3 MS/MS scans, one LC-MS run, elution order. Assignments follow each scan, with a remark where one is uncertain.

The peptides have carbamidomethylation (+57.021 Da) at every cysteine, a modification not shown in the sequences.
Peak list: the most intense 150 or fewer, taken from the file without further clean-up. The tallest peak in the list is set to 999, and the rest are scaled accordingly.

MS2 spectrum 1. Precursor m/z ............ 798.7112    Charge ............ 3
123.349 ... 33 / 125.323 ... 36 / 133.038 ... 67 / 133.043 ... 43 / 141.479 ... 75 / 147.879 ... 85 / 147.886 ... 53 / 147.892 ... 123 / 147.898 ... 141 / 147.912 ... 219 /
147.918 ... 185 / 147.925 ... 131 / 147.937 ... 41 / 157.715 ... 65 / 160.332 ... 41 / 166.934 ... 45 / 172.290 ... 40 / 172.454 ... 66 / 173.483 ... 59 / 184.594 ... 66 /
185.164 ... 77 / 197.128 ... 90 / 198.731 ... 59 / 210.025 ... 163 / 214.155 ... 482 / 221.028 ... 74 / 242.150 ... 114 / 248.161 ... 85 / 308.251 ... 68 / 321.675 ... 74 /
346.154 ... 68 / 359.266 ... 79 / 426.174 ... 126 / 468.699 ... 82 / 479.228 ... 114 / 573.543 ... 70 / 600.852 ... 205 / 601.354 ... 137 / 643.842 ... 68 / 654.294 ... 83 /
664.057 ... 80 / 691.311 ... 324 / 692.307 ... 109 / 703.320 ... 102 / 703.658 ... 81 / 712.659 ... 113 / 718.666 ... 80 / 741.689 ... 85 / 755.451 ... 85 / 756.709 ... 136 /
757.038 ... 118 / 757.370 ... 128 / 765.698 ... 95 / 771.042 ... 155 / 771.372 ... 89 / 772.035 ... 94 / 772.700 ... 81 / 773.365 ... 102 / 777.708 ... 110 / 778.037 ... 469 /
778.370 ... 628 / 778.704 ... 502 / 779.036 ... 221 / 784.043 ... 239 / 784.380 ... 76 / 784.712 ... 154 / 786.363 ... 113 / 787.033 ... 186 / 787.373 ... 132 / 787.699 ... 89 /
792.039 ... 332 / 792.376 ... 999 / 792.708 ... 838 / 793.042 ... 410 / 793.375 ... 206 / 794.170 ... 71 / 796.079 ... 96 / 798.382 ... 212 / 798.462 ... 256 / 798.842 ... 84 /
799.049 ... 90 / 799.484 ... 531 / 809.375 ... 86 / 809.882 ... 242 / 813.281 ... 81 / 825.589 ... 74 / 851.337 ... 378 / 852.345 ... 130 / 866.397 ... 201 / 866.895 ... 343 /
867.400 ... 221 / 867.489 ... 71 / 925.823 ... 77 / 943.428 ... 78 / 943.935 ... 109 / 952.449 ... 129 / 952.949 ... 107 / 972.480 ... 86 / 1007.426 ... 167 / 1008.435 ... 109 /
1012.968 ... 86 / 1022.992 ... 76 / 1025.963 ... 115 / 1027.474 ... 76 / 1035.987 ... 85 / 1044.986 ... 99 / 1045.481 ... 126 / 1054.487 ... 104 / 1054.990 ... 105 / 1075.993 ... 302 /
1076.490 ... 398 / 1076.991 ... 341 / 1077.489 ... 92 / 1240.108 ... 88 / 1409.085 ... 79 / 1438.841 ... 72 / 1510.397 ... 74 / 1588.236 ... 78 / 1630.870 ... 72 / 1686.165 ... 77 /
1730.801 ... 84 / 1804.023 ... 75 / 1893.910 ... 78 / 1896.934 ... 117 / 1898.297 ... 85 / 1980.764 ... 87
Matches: not identified

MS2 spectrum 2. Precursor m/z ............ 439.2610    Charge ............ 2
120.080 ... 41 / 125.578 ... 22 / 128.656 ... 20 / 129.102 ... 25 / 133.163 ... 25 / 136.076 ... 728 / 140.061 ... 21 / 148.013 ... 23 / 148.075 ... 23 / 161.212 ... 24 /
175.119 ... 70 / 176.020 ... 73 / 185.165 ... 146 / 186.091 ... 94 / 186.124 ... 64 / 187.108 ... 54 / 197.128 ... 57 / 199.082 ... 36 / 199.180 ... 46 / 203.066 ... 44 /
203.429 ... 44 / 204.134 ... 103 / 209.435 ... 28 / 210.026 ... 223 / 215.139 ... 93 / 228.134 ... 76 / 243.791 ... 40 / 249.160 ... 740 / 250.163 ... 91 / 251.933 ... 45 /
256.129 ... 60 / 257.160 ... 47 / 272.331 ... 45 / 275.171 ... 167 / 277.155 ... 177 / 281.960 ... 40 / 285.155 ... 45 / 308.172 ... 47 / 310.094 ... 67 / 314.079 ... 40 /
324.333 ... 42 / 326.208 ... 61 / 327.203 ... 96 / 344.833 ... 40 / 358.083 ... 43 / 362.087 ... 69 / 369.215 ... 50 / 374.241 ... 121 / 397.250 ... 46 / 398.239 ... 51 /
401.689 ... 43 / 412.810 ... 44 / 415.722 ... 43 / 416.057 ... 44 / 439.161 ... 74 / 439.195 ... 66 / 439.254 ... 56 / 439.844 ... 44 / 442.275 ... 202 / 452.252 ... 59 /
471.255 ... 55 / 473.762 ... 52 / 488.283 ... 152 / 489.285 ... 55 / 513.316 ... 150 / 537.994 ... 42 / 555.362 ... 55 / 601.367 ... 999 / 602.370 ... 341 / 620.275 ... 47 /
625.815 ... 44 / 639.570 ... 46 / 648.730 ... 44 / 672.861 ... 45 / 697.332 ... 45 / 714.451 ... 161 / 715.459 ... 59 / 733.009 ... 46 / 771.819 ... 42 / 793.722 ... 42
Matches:
- YLLNVAGK (prob. 0.98)
Fragment annotation: {"129.102": "y1-H2O", "136.076": "Imm-Y", "186.124": "y2-H2O", "187.108": "y2-NH3", "204.134": "y2", "228.134": "LN internal", "249.160": "a2", "250.163": "a2 13C", "257.160": "y3-H2O", "275.171": "y3", "277.155": "b2", "285.155": "NVA internal", "327.203": "LNV internal", "374.241": "y4", "398.239": "LNVA internal", "471.255": "y5-NH3", "488.283": "y5", "489.285": "y5 13C", "601.367": "y6", "602.370": "y6 13C", "714.451": "y7", "715.459": "y7 13C"}

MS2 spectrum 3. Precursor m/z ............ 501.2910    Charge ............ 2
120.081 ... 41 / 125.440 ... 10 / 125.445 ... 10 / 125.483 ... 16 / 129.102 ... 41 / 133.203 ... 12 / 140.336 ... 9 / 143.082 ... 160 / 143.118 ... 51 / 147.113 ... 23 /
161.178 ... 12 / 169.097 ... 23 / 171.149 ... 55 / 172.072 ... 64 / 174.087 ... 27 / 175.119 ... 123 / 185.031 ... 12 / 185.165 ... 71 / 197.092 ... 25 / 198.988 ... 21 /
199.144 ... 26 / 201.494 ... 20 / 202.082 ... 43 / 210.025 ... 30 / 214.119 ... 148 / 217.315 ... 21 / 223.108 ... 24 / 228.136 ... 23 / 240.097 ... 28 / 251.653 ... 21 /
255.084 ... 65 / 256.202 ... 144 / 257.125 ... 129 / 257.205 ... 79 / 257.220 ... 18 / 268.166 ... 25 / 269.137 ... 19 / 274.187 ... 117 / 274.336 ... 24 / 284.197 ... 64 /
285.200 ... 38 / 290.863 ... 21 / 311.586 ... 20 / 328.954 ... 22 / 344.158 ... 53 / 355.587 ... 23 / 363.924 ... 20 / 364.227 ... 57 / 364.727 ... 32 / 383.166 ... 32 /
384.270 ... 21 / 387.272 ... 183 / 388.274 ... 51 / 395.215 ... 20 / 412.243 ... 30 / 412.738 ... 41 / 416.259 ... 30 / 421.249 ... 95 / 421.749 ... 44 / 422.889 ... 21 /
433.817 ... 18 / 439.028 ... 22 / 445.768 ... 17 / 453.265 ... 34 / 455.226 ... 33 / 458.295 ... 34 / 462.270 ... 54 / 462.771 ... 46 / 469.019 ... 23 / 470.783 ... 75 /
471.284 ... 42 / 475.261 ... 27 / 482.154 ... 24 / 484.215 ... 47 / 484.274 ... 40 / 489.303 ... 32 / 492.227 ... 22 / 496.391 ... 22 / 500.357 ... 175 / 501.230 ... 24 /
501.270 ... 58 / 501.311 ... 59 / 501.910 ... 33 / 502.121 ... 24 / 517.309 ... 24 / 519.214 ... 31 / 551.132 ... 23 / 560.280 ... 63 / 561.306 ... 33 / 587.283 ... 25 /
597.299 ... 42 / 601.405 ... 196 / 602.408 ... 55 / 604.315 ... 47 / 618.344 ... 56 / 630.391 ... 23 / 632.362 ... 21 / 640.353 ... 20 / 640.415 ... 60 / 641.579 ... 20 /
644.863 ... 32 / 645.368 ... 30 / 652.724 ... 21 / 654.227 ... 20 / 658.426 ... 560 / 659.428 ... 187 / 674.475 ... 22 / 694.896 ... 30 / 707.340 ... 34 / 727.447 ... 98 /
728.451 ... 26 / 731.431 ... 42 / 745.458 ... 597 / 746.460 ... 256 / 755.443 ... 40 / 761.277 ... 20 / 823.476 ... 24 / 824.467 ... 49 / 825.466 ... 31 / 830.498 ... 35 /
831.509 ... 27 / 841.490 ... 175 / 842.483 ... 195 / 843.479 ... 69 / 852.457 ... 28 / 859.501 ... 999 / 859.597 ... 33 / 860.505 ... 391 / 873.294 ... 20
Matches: not identified

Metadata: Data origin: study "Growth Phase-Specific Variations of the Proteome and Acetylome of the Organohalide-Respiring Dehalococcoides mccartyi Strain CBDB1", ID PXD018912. The analysed material came from Dehalococcoides mccartyi CBDB1. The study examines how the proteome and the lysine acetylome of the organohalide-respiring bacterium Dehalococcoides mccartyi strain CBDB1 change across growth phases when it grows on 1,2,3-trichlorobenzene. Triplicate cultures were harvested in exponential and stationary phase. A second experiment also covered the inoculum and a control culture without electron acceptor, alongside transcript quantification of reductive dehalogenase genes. Sample details: strain: CBDB1; material: cells; medium: carbonate-buffered synthetic medium with acetate, hydrogen and 1,2,3-trichlorobenzene. Proteolytic enzyme: trypsin.